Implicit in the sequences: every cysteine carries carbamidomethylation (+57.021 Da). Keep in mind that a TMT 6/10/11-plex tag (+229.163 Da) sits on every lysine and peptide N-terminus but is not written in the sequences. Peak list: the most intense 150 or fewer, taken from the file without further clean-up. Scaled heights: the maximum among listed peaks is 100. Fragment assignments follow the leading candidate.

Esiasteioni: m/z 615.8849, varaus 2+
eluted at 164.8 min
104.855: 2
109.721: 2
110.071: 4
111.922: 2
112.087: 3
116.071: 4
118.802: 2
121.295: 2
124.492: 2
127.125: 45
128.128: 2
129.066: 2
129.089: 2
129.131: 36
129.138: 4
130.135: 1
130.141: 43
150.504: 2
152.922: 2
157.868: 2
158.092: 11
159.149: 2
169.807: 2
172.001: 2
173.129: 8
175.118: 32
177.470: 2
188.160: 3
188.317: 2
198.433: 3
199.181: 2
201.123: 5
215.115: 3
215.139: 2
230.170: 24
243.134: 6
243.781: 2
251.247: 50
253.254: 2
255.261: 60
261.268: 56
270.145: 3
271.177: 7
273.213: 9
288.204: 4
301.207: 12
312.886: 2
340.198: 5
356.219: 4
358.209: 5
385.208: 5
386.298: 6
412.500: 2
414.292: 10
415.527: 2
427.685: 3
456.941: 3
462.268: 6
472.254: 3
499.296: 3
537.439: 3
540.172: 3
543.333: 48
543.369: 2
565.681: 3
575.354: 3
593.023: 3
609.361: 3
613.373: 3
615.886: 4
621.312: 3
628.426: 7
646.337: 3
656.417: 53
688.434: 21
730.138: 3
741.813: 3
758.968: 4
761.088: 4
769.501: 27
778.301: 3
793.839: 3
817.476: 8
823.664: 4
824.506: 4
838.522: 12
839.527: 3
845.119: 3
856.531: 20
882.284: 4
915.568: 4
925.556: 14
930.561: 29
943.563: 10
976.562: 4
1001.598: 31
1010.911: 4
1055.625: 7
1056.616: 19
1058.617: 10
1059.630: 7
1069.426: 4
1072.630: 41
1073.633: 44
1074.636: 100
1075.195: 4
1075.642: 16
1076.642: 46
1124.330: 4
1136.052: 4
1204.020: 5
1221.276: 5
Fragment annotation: 175.118 (y1), 288.204 (y2), 462.268 (y4), 575.354 (y5), 688.434 (y6), 817.476 (y7), 930.561 (y8), 301.207 (b1), 414.292 (b2), 543.333 (b3), 656.417 (b4), 769.501 (b5), 856.531 (b6), 943.563 (b7), 158.092 (y1-NH3), 271.177 (y2-NH3), 358.209 (y3-NH3), 838.522 (b6-H2O), 925.556 (b7-H2O), 273.213 (a1), 386.298 (a2), 628.426 (a4), 915.568 (a7), 615.886 (p++), 356.219 (internal-LEL), 112.087 (immonium R-NH3), 230.170 (whole tag), 127.125 (tag reporter), 128.128 (tag reporter), 129.131 (tag reporter), 129.138 (tag reporter), 130.135 (tag reporter), 130.141 (tag reporter), 839.527 (b6-H2O 13C)
Candidate: ALELLSSLR (near certain, 99%)
Modified residues: only the fixed ones
Elemental formula: C52[13C]4H100N13[15N]O16
Share of listed intensity explained: 43%
Bond coverage: 8 of 8
Protein's organism: Mytilus galloprovincialis
Neutral mass: 1229.755 Da
Order not shown by the fragments: none

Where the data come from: The sample analysed here came from Mytilus galloprovincialis. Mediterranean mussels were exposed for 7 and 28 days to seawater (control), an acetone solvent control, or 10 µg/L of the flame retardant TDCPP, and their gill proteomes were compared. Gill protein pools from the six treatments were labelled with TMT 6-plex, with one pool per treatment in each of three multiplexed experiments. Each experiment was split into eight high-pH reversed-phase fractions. Experimental condition: run type: fraction series; material: gills; mixed conditions: control, solvent control (acetone) and TDCPP 10 µg/L at 7 and 28 days; extract: high pH reversed-phase peptide fraction; fraction: fraction 7. Peptides were produced with trypsin as the protease. The measurements were made on LTQ Orbitrap Elite.